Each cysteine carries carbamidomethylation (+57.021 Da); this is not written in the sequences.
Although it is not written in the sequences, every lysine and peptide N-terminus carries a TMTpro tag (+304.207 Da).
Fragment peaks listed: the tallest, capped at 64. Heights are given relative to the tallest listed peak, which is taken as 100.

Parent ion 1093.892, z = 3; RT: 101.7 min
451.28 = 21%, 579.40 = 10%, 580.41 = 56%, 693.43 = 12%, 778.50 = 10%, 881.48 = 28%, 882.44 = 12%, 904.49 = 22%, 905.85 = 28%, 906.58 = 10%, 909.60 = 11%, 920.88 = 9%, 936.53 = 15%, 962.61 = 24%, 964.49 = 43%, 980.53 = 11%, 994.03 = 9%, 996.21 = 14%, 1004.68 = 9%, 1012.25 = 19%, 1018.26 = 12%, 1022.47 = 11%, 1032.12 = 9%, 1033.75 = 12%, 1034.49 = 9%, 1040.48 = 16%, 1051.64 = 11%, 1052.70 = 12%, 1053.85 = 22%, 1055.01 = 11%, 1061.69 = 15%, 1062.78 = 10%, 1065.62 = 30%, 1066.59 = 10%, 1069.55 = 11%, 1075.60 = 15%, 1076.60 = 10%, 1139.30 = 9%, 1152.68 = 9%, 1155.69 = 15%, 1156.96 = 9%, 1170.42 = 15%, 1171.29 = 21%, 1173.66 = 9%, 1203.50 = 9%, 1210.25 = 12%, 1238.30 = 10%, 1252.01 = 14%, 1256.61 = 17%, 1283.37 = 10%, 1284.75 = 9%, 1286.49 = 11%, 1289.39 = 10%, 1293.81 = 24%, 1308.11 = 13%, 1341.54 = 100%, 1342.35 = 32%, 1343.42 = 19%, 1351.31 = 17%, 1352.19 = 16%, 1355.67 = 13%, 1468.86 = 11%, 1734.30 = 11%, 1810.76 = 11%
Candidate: NFAMIGLGCGEGGEIIVTDMDTIEK with an M+1 precursor
Chance of being right: 0.90
Modifications: only the fixed ones
Formula: C129[13C]14H234N30[15N]4O46S3
Matched intensity: 44%
Protein's organism: Homo sapiens
Residues the ladder does not order: N1-I5, G8-I15, D21-T22
Marked peaks:
451.28 = 21% [y(1)], 579.40 = 10% [?], 580.41 = 56% [y(2)], 693.43 = 12% [y(3)], 778.50 = 10% [?], 881.48 = 28% [b(5)], 882.44 = 12% [b(5)+i], 904.49 = 22% [?], 905.85 = 28% [b(15)²⁺], 906.58 = 10% [?], 909.60 = 11% [y(5)], 920.88 = 9% [?], 936.53 = 15% [?], 962.61 = 24% [b(16)²⁺], 964.49 = 43% [?], 980.53 = 11% [?], 994.03 = 9% [?], 996.21 = 14% [?], 1004.68 = 9% [?], 1012.25 = 19% [b(17)²⁺], 1018.26 = 12% [?], 1022.47 = 11% [?], 1032.12 = 9% [?], 1033.75 = 12% [?], 1034.49 = 9% [?], 1040.48 = 16% [y(6)], 1051.64 = 11% [b(7)], 1052.70 = 12% [?], 1053.85 = 22% [?], 1055.01 = 11% [?], 1061.69 = 15% [?], 1062.78 = 10% [?], 1065.62 = 30% [?], 1066.59 = 10% [?], 1069.55 = 11% [?], 1075.60 = 15% [?], 1076.60 = 10% [?], 1139.30 = 9% [?], 1152.68 = 9% [?], 1155.69 = 15% [y(7)], 1156.96 = 9% [?], 1170.42 = 15% [?], 1171.29 = 21% [y(19)²⁺], 1173.66 = 9% [?], 1203.50 = 9% [?], 1210.25 = 12% [?], 1238.30 = 10% [?], 1252.01 = 14% [?], 1256.61 = 17% [y(8)], 1283.37 = 10% [?], 1284.75 = 9% [b(22)-H2O²⁺], 1286.49 = 11% [?], 1289.39 = 10% [?], 1293.81 = 24% [b(22)²⁺], 1308.11 = 13% [?], 1341.54 = 100% [b(23)-H2O²⁺], 1342.35 = 32% [?], 1343.42 = 19% [?], 1351.31 = 17% [?], 1352.19 = 16% [?], 1355.67 = 13% [y(9)], 1468.86 = 11% [y(10)], 1734.30 = 11% [?], 1810.76 = 11% [b(15)]

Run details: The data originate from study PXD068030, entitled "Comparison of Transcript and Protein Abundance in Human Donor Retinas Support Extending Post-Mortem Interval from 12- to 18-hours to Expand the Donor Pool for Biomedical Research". Sample origin: Homo sapiens. The sample: material: retina (macular punch inferior to fovea); mixed in multiplex: post-mortem interval 12 h and 18 h, 7 donors; fraction: high pH fraction 27% acetonitrile. The proteins were cleaved with trypsin. Note that the data were acquired on Orbitrap Eclipse with CID fragmentation. Fragment tolerance: 0.5 m/z.